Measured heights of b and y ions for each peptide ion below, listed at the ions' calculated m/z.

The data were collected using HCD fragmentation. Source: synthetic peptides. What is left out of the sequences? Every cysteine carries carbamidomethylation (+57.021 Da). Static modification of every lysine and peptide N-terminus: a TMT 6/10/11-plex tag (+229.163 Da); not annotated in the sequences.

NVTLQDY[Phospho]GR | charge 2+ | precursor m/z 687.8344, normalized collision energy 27
175.119 [310] [y(1)]  344.213 [300] [b(1)]  443.282 [509] [b(2)]  475.170 [999] [y(3)]  544.329 [240] [b(3)]
590.197 [120] [y(4)]  657.413 [200] [b(4)]  718.256 [60] [y(5)]  785.472 [130] [b(5)]  831.340 [130] [y(6)]
900.499 [629] [b(6)]  932.387 [300] [y(7)]  1031.456 [130] [y(8)]  1200.550 [60] [b(8)]

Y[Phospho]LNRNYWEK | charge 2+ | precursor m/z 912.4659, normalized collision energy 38
376.276 [999] [y(1)]  473.200 [350] [b(1)]  505.318 [420] [y(2)]  562.806 [80] [y(6)^2+]  586.284 [130] [b(2)]
619.828 [110] [y(7)^2+]  660.310 [60] [b(7)^2+]  676.370 [160] [y(8)^2+]  691.398 [370] [y(3)]  700.327 [200] [b(3)]
724.832 [160] [b(8)^2+]  854.461 [380] [y(4)]  856.428 [160] [b(4)]  968.504 [280] [y(5)]  970.471 [140] [b(5)]
1124.605 [70] [y(6)]  1133.534 [80] [b(6)]  1351.732 [90] [y(8)]  1448.656 [110] [b(8)]

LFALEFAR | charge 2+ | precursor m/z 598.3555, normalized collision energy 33
175.119 [529] [y(1)]  246.156 [40] [y(2)]  343.254 [390] [b(1)]  393.224 [410] [y(3)]  490.323 [220] [b(2)]
522.267 [50] [y(4)]  561.360 [360] [b(3)]  635.351 [90] [y(5)]  674.444 [390] [b(4)]  706.388 [220] [y(6)]
803.486 [999] [b(5)]  853.457 [649] [y(7)]  950.555 [350] [b(6)]  1021.592 [190] [b(7)]

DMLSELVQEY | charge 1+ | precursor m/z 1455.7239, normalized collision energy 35
182.081 [20] [y(1)]  345.197 [270] [b(1)]  476.238 [350] [b(2)]  589.322 [370] [b(3)]  676.354 [320] [b(4)]
805.396 [999] [b(5)]  918.480 [779] [b(6)]  1017.549 [440] [b(7)]  1145.607 [170] [b(8)]  1274.650 [90] [b(9)]

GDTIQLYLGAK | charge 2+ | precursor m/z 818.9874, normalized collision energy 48
287.192 [140] [b(1)]  376.276 [250] [y(1)]  402.219 [999] [b(2)]  447.313 [90] [y(2)]  503.266 [599] [b(3)]
504.334 [200] [y(3)]  616.350 [310] [b(4)]  617.418 [80] [y(4)]  744.409 [460] [b(5)]  780.482 [40] [y(5)]
857.493 [120] [b(6)]  893.566 [20] [y(6)]  1020.556 [30] [b(7)]

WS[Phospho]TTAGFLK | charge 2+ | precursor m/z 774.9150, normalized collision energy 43
376.276 [999] [y(1)]  416.250 [430] [b(1)]  489.360 [440] [y(2)]  636.428 [150] [y(3)]  693.450 [240] [y(4)]
764.487 [150] [y(5)]  865.534 [80] [y(6)]  966.582 [50] [y(7)]

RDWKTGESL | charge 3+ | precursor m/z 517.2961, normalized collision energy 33
132.102 [263] [y(1)]  193.639 [97] [b(1)^2+]  219.134 [596] [y(2)]  251.153 [999] [b(2)^2+]  386.271 [42] [b(1)]
501.298 [111] [b(2)]  522.821 [83] [b(4)^2+]  573.345 [83] [b(5)^2+]  601.856 [55] [b(6)^2+]  666.377 [388] [b(7)^2+]
687.378 [42] [b(3)]  709.893 [97] [b(8)^2+]  1049.583 [250] [y(7)]